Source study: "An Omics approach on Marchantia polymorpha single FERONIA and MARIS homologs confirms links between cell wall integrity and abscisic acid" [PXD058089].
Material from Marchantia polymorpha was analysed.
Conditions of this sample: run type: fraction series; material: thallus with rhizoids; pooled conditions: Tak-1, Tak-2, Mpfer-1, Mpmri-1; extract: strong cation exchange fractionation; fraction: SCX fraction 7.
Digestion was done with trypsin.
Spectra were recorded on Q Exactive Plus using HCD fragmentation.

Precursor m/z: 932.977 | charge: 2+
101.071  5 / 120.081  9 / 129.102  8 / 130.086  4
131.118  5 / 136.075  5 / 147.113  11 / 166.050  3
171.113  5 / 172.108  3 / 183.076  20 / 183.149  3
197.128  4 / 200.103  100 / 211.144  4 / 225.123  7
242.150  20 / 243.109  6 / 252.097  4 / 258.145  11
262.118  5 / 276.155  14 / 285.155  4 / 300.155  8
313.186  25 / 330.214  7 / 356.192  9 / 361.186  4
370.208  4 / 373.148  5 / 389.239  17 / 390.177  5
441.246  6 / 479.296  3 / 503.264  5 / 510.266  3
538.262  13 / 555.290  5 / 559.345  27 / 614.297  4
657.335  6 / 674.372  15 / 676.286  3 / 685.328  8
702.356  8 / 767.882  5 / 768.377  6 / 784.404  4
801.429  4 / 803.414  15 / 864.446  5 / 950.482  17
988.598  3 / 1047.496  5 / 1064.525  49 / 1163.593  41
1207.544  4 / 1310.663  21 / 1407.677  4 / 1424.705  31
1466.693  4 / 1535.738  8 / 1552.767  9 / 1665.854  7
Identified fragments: 101.071 is imm Q, 120.081 is imm F, 129.102 is y1-H2O, 130.086 is y1-NH3, 147.113 is y1, 171.113 is GL internal, 172.108 is a2, 183.076 is b2-NH3, 200.103 is b2, 242.150 is QL internal, 243.109 is QN internal, 258.145 is y2-H2O, 262.118 is NF internal, 276.155 is y2, 313.186 is b3, 356.192 is LQN internal, 361.186 is NFV internal, 370.208 is QLQ internal, 389.239 is y3, 390.177 is QNF internal, 441.246 is b4, 503.264 is LQNF internal, 538.262 is b5-NH3, 555.290 is b5, 559.345 is y5, 674.372 is y6, 685.328 is b6-NH3, 702.356 is b6, 767.882 is y13-H2O 2+, 768.377 is y13-NH3 2+, 784.404 is b7-NH3, 801.429 is b7, 803.414 is y7, 950.482 is y8, 1047.496 is y9-NH3, 1064.525 is y9, 1163.593 is y10, 1310.663 is y11, 1407.677 is y12-NH3, 1424.705 is y12, 1535.738 is y13-NH3, 1552.767 is y13, 1665.854 is y14
Putative IDs: {"AQLQNFVNFEDGLIEK": "firm"}
Modifications: none
Calculated monoisotopic mass: 1863.9367 Da
Cleavages seen: 13 of 15
Protein match: GDSL esterase/lipase (AXG93_3524s1180, A0A176WTA8)
Protein positions: 134-149
Species: Marchantia polymorpha
Observed mass: 1863.939 Da